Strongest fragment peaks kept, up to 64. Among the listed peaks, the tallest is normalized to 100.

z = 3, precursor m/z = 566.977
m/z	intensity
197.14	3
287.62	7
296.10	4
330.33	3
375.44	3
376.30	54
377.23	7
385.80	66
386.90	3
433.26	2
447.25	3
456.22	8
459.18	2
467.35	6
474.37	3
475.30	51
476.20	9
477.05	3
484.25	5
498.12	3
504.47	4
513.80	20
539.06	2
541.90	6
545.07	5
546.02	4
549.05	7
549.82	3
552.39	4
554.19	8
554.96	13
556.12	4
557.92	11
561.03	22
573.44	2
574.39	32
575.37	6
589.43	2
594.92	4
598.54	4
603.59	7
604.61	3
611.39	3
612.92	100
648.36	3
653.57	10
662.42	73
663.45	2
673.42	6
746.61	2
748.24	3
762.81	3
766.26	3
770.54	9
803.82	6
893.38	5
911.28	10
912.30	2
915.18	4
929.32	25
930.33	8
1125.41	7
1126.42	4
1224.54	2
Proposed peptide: EM[+15.9949]LSSTTYPVVVK[+229.1629]
Reliability: high, 99%
PTMs: oxidation on M2 and a TMT 6/10/11-plex tag on K13; Chemical formula: C73[13C]4H128N15[15N]O24S; Calculated mass: 1697.9113 Da; Intensity explained: 78%; From protein: Synapsin-1 (SYN1, P17600); Taxon: Homo sapiens; Measured neutral mass: 1697.909 Da; Residues the ladder does not order: E1-T7
Explained peaks: y1 = 376.30; y1 13C = 377.23; y5++ = 385.80; b8-H2O++ = 456.22; b4-H2O = 459.18; y6++ = 467.35; y2 = 475.30; y2 13C = 476.20; b9++ = 513.80; b10-H2O++ = 554.19; precursor-H2O+++ = 561.03; y3 = 574.39; y3 13C = 575.37; b11++ = 612.92; b12-H2O++ = 653.57; b12++ = 662.42; y4 = 673.42; b7-H2O = 748.24; b7 = 766.26; y5 = 770.54; b8-H2O = 911.28; b8-H2O 13C = 912.30; b8 = 929.32; b8 13C = 930.33; b10 = 1125.41; b10 13C = 1126.42; b11 = 1224.54

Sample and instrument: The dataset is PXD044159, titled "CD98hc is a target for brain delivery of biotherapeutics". The sample comes from Homo sapiens. Protease for the digest: trypsin. Mass spectrometer: Orbitrap Fusion. Fragmentation method: CID. The fragment scans are low resolution (about ±0.5 m/z).